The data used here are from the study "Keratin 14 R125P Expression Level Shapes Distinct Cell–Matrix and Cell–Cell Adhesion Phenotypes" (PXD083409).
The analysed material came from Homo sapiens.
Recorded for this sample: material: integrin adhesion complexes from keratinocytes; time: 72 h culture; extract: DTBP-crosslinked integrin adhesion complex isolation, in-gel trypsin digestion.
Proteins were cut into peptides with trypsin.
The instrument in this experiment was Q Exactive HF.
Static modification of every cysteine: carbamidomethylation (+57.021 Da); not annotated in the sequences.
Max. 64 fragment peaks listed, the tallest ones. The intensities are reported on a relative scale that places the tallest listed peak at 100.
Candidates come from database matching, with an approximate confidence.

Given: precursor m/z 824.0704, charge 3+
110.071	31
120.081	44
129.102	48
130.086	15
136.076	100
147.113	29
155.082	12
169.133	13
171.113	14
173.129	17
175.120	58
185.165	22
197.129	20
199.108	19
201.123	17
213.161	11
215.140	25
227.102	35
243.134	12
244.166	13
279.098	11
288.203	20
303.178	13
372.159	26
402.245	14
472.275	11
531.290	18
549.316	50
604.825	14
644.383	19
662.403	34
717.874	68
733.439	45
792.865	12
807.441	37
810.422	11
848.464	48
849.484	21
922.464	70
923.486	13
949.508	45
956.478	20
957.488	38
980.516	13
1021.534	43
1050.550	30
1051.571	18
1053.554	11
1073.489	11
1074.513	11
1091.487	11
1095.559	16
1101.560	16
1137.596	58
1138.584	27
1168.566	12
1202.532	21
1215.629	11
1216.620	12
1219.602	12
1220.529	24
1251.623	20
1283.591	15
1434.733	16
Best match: ELM[+15.9949]GPW[+3.9949]NKDEISTTDAIFVQR (confidence 0.80)
Measured neutral mass: 2469.189 Da
Ion assignments: 175.120 is y(1)+, 303.178 is y(2)+, 402.245 is y(3)+, 549.316 is y(4)+, 662.403 is y(5)+, 733.439 is y(6)+, 848.464 is y(7)+, 949.508 is y(8)+, 1050.550 is y(9)+, 1137.596 is y(10)+, 243.134 is b(2)+, 1091.487 is b(9)+, 1220.529 is b(10)+, 372.159 is b(3)-H2O+, 1073.489 is b(9)-H2O+, 1202.532 is b(10)-H2O+, 215.140 is a(2)+, 120.081 is imm F